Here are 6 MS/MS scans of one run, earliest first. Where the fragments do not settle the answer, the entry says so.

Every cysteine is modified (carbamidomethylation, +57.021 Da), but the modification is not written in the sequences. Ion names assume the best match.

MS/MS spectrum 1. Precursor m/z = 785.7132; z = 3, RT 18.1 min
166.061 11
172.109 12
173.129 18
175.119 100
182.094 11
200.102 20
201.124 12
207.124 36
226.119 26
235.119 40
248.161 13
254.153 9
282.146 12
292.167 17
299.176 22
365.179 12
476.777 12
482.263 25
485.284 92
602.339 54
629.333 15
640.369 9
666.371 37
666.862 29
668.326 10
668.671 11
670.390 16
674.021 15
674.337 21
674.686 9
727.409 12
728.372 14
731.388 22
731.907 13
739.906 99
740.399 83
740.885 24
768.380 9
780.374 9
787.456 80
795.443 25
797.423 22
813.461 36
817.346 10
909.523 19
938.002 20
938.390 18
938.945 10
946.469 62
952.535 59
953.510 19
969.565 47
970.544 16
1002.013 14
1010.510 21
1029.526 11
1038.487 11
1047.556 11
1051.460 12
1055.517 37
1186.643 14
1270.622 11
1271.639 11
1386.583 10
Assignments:
| m/z | ion |
|---|---|
| 175.119 | y1 +R |
| 969.565 | y8 |
| 485.284 | y8^2 |
| 602.339 | y10^2 +PH |
| 666.371 | y12^2 +GA |
| 739.906 | y13^2 +F |
| 797.423 | y14^2 +D |
| 946.469 | y17^2 +D(-18.01)NS |
| 1010.510 | y18^2 +K |
| 728.372 | y19^3 +Y |
| 1386.583 | b13 |
| 952.535 | y8-17 |
| 476.777 | y8-17^2 |
| 1186.643 | y10-17 |
| 731.388 | y13-17^2 |
| 1002.013 | y18-17^2 |
| 207.124 | PH-28 internal |
| 226.119 | KD(-18.01) internal |
| 235.119 | PH internal |
| 292.167 | YK internal |
Candidate: GDYKD(-18.01)NSDFGAPHPQVQSVRR 25% / GDYKDNS(-18.01)DFGAPHPQVQSVRR 10% / none of these 65%
The doubt is over which residue is modified.

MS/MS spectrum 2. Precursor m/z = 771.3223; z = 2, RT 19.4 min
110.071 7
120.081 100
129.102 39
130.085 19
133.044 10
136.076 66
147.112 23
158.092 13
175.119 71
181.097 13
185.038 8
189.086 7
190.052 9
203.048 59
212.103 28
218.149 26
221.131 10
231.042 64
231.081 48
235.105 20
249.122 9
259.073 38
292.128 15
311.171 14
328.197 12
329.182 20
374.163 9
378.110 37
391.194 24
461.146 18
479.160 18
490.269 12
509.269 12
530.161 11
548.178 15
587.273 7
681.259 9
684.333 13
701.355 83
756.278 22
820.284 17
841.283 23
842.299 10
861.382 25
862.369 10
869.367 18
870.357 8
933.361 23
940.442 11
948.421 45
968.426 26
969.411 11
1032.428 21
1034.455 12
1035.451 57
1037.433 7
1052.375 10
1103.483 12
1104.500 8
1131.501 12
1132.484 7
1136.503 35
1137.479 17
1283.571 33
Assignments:
| m/z | ion |
|---|---|
| 175.119 | y1 +R |
| 391.194 | y3 +SE |
| 490.269 | y4 +V |
| 701.355 | y6 +PN |
| 861.382 | y7 +C |
| 948.421 | y8 +S |
| 1035.451 | y9 +S |
| 1136.503 | y10 +T |
| 1283.571 | y11 +F |
| 259.073 | b2 +M(+15.99)E(-18.01) |
| 681.259 | b6 |
| 841.283 | b7 +C |
| 1052.375 | b9 +PN |
| 158.092 | y1-17 |
| 374.163 | y3-17 |
| 587.273 | y5-17 |
| 684.333 | y6-17 |
| 231.081 | a2 |
| 189.086 | TS internal |
| 212.103 | PN internal |
| 249.122 | FT internal |
| 311.171 | PNV internal |
| 120.081 | immonium F |
| 133.044 | immonium C(cam) |
Candidate: M(+15.99)E(-18.01)FTSSCPNVSER 90%
Formula: C62H96N18O24S2; Order not fixed by the main ion series: M1-E2, P8-N9, S11-E12

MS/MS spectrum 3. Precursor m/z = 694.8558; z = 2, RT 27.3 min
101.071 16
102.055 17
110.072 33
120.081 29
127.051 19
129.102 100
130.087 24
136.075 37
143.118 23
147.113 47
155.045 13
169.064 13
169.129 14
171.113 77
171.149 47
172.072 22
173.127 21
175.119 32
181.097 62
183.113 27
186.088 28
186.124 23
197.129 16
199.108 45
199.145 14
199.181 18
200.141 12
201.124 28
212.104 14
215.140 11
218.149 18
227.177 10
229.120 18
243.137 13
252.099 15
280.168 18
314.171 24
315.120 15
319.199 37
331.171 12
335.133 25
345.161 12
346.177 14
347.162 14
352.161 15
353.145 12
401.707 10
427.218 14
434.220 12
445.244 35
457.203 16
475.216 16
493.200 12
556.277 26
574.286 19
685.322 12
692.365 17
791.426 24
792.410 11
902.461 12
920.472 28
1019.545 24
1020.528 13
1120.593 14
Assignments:
| m/z | ion |
|---|---|
| 147.113 | y1 +K |
| 218.149 | y2 +A |
| 319.199 | y3 +T |
| 692.365 | y6 +D(-18.01)LY |
| 791.426 | y7 +V |
| 920.472 | y8 +E |
| 1019.545 | y9 +V |
| 1120.593 | y10 +T |
| 172.072 | b2 +GN |
| 129.102 | y1-18 |
| 130.087 | y1-17 |
| 200.141 | y2-18 |
| 201.124 | y2-17 |
| 902.461 | y8-18 |
| 155.045 | b2-17 |
| 252.099 | b3-17 |
| 352.161 | b4-18 |
| 353.145 | b4-17 |
| 427.218 | PTVE internal |
| 475.216 | D(-18.01)LYT internal |
| 102.055 | immonium E |
| 136.075 | immonium Y |
Candidate: GNPTVEVD(-18.01)LYTAK 85% / none of these 15%
Formula: C62H97N15O21; Order not fixed by the main ion series: G1-N2, D8-Y10

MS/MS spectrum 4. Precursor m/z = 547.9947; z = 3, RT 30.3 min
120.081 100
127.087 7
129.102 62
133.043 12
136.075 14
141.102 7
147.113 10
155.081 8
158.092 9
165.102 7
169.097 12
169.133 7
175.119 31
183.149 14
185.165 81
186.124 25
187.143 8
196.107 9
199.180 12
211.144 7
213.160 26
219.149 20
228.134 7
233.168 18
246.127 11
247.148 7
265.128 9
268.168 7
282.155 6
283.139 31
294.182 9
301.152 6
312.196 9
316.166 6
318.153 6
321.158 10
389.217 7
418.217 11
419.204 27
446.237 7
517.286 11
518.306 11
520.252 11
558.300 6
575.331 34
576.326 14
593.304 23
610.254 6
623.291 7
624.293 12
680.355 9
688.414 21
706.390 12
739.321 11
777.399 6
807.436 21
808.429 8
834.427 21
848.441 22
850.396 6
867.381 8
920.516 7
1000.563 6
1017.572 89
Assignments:
| m/z | ion |
|---|---|
| 175.119 | y1 +R |
| 446.237 | y3 +QE(+14.02) |
| 593.304 | y4 +F |
| 706.390 | y5 +I |
| 807.436 | y6 +T |
| 920.516 | y7 +I |
| 1017.572 | y8 +P |
| 213.160 | b2 +LV |
| 158.092 | y1-17 |
| 301.152 | y2-17 |
| 185.165 | a2 |
| 389.217 | IFQ internal |
| 120.081 | immonium F |
Candidate: LVINGKPITIFQE(+14.02)R 90%
Formula: C76H128N20O20; Order not fixed by the main ion series: L1-V2, I3-K6, Q12-E13

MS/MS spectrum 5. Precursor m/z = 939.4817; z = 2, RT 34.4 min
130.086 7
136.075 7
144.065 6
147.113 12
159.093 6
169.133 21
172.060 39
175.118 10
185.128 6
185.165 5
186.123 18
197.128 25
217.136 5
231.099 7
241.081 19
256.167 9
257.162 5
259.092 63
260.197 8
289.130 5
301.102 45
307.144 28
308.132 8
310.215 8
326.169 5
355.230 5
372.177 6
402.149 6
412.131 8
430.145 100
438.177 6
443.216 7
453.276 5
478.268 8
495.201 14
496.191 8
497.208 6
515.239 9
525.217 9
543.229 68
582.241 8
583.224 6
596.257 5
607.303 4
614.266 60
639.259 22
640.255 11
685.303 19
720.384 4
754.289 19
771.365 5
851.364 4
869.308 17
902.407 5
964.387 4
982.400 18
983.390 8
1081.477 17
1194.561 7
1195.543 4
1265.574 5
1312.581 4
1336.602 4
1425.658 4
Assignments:
| m/z | ion |
|---|---|
| 147.113 | y1 +K |
| 260.197 | y2 +I |
| 478.268 | y4 +SM |
| 607.303 | y5 +E |
| 720.384 | y6 +L |
| 1312.581 | y11 |
| 1425.658 | y12 +I |
| 257.162 | b3 +AGK |
| 453.276 | b5 +PV |
| 130.086 | y1-17 |
Candidate: AGKPVICATQ(+0.98)MLESMIK 75% / none of these 25%

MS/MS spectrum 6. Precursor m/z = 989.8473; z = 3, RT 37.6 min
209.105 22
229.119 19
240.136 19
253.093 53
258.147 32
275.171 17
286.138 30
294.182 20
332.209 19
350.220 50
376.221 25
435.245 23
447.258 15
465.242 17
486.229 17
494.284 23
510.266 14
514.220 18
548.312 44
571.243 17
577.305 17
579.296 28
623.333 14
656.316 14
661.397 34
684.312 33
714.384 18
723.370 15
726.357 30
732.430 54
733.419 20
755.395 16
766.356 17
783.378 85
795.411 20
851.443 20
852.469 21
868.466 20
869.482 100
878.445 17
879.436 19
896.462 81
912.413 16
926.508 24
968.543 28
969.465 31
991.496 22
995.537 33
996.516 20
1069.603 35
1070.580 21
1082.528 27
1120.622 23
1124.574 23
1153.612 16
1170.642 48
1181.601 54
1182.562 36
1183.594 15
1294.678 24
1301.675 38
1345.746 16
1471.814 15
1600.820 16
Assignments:
| m/z | ion |
|---|---|
| 350.220 | b3 +VIH |
| 465.242 | b4 +D |
| 579.296 | b5 +N |
| 726.357 | b6 +F |
| 783.378 | b7 +G |
| 896.462 | b8 +I |
| 995.537 | b9 +V |
| 1124.574 | b10 +E |
| 1181.601 | b11 +G |
| 1294.678 | b12 +L |
| 332.209 | b3-18 |
| 766.356 | b7-17 |
| 878.445 | b8-18 |
| 879.436 | b8-17 |
| 868.466 | a8 |
| 286.138 | VEG internal |
Candidate: VIHDNFGIVEGLMTTVHAITATQKTVDG 90%
Formula: C130H211N35O42S; Order not fixed by the main ion series: V1-H3, M13-G28

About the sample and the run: The sample material stems from Mus musculus. Recorded for this sample: strain: C57BL/6J; material: retina; extract: global proteome (no glycan enrichment). The protease used was trypsin. The mass spectrometer used was LTQ Orbitrap Velos, with HCD as the fragmentation method.